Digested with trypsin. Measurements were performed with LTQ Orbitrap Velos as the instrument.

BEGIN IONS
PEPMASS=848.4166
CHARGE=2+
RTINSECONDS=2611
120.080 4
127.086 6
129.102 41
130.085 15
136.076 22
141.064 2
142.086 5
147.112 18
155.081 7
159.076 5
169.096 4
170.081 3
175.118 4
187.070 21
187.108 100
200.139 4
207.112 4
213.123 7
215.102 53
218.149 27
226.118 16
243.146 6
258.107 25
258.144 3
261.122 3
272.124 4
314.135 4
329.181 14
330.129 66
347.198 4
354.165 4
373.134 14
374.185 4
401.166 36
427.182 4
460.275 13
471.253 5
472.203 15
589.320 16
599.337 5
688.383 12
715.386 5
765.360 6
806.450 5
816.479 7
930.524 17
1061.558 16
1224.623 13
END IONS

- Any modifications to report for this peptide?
  None.

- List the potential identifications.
  DVDAAYMNKVELEAK (0.99)

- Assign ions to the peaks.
  y1-H2O 129.102
y1-NH3 130.085
immonium Y 136.076
y1 147.112
int DA-CO 159.076
int DA 187.070
a2 187.108
y2-H2O 200.139
b2 215.102
y2 218.149
int NK 243.146
int DAA 258.107
y3-H2O 329.181
b3 330.129
int MNK 374.185
b4 401.166
y4 460.275
int NKVE 471.253
b5 472.203
y5 589.320
y6 688.383
y7 816.479
y8 930.524
y9 1061.558
y10 1224.623